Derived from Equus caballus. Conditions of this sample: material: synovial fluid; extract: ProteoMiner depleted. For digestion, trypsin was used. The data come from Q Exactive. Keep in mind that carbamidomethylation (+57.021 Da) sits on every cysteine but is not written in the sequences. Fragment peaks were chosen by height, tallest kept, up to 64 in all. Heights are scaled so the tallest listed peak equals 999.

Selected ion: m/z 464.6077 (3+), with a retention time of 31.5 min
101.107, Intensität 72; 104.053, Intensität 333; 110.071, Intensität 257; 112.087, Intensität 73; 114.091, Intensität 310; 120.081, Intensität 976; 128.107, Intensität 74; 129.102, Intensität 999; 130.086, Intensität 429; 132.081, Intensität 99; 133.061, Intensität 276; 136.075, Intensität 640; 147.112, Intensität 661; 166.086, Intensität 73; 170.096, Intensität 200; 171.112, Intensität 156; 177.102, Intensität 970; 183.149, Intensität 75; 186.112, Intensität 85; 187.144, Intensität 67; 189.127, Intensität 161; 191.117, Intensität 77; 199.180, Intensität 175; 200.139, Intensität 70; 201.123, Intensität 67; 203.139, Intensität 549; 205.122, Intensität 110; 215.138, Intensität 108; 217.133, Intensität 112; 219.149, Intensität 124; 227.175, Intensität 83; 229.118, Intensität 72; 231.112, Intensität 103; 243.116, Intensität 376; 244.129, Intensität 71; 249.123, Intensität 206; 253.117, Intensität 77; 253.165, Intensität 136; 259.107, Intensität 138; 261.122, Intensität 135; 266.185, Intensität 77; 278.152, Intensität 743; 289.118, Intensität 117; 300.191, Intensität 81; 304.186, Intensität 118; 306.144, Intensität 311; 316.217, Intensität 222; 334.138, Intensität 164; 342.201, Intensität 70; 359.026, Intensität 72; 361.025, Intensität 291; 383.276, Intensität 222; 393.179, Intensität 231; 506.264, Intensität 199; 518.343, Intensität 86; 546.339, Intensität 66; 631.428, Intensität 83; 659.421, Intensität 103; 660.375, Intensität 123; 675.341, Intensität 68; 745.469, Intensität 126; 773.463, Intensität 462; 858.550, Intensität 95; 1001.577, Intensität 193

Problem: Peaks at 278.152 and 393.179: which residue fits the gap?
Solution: A residue mass of 115.027, that of aspartate (D), matches the observed gap of 115.027.

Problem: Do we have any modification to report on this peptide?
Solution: The answer is no.

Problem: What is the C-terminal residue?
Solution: That is lysine (K).

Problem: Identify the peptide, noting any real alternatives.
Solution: ILRIYNILDMK
How sure: 99%

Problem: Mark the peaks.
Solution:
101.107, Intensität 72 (Imm-K); 104.053, Intensität 333 (Imm-M); 110.071, Intensität 257 (unassigned); 112.087, Intensität 73 (Imm-R-NH3); 114.091, Intensität 310 (unassigned); 120.081, Intensität 976 (unassigned); 128.107, Intensität 74 (unassigned); 129.102, Intensität 999 (y1-H2O+); 130.086, Intensität 429 (y1-NH3+); 132.081, Intensität 99 (unassigned); 133.061, Intensität 276 (unassigned); 136.075, Intensität 640 (Imm-Y); 147.112, Intensität 661 (y1+); 166.086, Intensität 73 (unassigned); 170.096, Intensität 200 (unassigned); 171.112, Intensität 156 (unassigned); 177.102, Intensität 970 (unassigned); 183.149, Intensität 75 (unassigned); 186.112, Intensität 85 (unassigned); 187.144, Intensität 67 (unassigned); 189.127, Intensität 161 (unassigned); 191.117, Intensität 77 (unassigned); 199.180, Intensität 175 (a2+); 200.139, Intensität 70 (unassigned); 201.123, Intensität 67 (unassigned); 203.139, Intensität 549 (unassigned); 205.122, Intensität 110 (unassigned); 215.138, Intensität 108 (unassigned); 217.133, Intensität 112 (unassigned); 219.149, Intensität 124 (unassigned); 227.175, Intensität 83 (b2+); 229.118, Intensität 72 (unassigned); 231.112, Intensität 103 (unassigned); 243.116, Intensität 376 (unassigned); 244.129, Intensität 71 (unassigned); 249.123, Intensität 206 (unassigned); 253.117, Intensität 77 (unassigned); 253.165, Intensität 136 (unassigned); 259.107, Intensität 138 (unassigned); 261.122, Intensität 135 (unassigned); 266.185, Intensität 77 (unassigned); 278.152, Intensität 743 (y2+); 289.118, Intensität 117 (unassigned); 300.191, Intensität 81 (unassigned); 304.186, Intensität 118 (unassigned); 306.144, Intensität 311 (unassigned); 316.217, Intensität 222 (unassigned); 334.138, Intensität 164 (unassigned); 342.201, Intensität 70 (int ILD); 359.026, Intensität 72 (unassigned); 361.025, Intensität 291 (unassigned); 383.276, Intensität 222 (b3+); 393.179, Intensität 231 (y3+); 506.264, Intensität 199 (y4+); 518.343, Intensität 86 (unassigned); 546.339, Intensität 66 (int LRIY); 631.428, Intensität 83 (a5+); 659.421, Intensität 103 (b5+); 660.375, Intensität 123 (unassigned); 675.341, Intensität 68 (unassigned); 745.469, Intensität 126 (a6+); 773.463, Intensität 462 (b6+); 858.550, Intensität 95 (unassigned); 1001.577, Intensität 193 (unassigned)

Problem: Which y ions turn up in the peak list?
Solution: y1, y2, y3 and y4.

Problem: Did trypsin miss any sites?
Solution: 1 altogether: after R3.

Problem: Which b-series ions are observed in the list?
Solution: b2, b3, b5 and b6.